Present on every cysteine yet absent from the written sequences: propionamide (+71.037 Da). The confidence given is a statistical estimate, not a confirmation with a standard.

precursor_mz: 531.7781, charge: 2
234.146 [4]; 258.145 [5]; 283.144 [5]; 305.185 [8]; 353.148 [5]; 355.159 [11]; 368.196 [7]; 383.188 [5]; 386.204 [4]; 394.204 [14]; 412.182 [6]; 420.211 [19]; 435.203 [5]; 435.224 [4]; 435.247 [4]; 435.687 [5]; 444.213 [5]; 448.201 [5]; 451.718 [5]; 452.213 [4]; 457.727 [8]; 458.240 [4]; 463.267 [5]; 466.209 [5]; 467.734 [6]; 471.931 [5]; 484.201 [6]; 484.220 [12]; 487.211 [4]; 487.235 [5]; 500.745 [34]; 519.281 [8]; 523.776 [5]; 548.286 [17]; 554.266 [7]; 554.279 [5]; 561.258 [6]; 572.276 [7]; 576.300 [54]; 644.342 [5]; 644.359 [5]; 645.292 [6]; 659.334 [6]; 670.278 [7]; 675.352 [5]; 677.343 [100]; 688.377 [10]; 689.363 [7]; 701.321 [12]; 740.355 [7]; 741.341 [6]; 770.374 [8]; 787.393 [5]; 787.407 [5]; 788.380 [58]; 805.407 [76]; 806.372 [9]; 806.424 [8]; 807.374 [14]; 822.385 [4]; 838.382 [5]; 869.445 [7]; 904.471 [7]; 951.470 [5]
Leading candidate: GTVQTGVDASK
Certainty: very high
Close rivals: none in contention
Molecular formula: C43H75N13O18
Monoisotopic mass: 1061.5353 Da
Mass error: +6.0 ppm
Intensity explained: 54%
Bonds covered: 8 of 10
Protein: Perilipin-4 (PLIN4, Q96Q06)
Measured neutral mass: 1061.542 Da
Annotated peaks: 234.15 is y2; 258.15 is b3; 305.19 is y3; 368.20 is b4-H2O; 386.20 is b4; 394.20 is y8-H2O++; 420.21 is y4; 519.28 is y5; 576.30 is y6; 659.33 is y7-H2O; 677.34 is y7; 740.36 is b8-H2O; 741.34 is b8-NH3; 787.39 is y8-H2O; 788.38 is y8-NH3; 805.41 is y8; 904.47 is y9

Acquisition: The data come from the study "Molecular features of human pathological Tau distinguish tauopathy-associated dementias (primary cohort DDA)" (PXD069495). The sample was obtained from Homo sapiens. Recorded for this sample: material: cerebral cortex; clinical group: Alzheimer disease; extract: sarkosyl-insoluble fraction. The proteins had been digested by trypsin. Instrument used: timsTOF Pro.